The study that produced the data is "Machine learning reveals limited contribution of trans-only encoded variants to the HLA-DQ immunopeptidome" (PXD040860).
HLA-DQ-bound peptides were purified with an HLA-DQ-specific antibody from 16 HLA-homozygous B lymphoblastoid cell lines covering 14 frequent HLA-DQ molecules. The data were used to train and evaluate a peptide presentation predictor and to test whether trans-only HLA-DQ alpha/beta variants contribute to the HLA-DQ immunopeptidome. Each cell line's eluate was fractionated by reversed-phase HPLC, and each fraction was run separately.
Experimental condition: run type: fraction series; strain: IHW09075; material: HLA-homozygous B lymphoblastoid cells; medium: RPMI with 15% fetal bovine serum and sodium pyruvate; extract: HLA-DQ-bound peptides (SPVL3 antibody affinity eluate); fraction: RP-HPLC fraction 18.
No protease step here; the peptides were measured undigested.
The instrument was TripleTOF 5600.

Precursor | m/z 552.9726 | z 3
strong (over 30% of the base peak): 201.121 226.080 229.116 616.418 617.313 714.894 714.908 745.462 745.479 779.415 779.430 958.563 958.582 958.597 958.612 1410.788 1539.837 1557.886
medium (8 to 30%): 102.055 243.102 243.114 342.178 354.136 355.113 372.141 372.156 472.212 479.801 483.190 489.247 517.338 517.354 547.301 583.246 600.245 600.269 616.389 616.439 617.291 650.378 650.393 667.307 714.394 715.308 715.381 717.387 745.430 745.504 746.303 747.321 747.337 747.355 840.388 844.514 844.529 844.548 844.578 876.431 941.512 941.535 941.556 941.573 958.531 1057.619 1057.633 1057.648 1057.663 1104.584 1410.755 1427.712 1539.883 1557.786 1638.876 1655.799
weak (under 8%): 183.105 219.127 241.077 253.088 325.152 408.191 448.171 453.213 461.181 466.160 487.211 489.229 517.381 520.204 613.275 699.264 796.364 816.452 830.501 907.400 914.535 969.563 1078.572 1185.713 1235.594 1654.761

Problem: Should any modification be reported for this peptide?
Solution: Modifications to report: none.

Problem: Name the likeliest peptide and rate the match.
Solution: VEENQVNVEVTRIK
Conf.: 0.99
Not ruled out: none

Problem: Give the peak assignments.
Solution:
immonium E 102.055
a2 201.121
b2 229.116
internal NQV 342.178
internal ENQ 372.156
b4 472.212
y8 2+ 479.801
y4 517.338
precursor-NH3 3+ 547.301
b5-NH3 583.246
b5 600.269
y5 616.418
y11 2+ 650.378
y12 2+ 714.894
y6 745.462
b13-NH3 2+ 747.355
y13 2+ 779.415
b7-NH3 796.364
y7 844.529
y8-NH3 941.535
y8 958.563
y9 1057.633
y10 1185.713
y12-H2O 1410.755
y13-H2O 1539.837
y13 1557.786